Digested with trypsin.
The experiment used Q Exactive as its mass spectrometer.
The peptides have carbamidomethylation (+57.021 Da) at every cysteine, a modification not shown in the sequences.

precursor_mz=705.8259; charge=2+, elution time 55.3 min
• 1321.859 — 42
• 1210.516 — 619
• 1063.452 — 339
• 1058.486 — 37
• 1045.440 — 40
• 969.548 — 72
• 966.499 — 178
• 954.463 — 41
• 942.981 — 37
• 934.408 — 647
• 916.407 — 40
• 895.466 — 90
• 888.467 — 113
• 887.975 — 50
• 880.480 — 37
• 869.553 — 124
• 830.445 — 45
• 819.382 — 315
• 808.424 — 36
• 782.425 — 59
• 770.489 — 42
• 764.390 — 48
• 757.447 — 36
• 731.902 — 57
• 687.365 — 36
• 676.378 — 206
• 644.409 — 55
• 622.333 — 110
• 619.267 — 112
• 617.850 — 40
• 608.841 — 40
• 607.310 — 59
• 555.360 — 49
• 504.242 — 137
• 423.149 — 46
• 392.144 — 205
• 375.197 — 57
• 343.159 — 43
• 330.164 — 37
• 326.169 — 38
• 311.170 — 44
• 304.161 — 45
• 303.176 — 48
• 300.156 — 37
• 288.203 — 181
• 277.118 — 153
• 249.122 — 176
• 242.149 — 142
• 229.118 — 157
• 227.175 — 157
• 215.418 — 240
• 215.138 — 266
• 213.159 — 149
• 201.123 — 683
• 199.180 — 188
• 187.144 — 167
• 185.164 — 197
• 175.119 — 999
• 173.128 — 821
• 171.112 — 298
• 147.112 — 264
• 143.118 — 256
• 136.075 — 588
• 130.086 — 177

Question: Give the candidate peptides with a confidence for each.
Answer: TVFEDLSDEAER
Match probability: 99%
Alternatives: none

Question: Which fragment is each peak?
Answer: 175.119 -> y1; 173.128 -> a2; 201.123 -> b2; 934.408 -> y8; 1210.516 -> y10; 1063.452 -> y9; 819.382 -> y7; 392.144 -> int FED; 249.122 -> int FE-CO; 229.118 -> int DL; 277.118 -> int FE; 504.242 -> y4; 619.267 -> y5; 375.197 -> y3; 304.161 -> y2; 1045.440 -> y9-H2O; 916.407 -> y8-H2O

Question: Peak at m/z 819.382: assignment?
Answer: m/z 819.382 is identified as y7, representing the last 7 residues (LSDEAER), charge 1+.

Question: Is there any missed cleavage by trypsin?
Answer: Count: 0.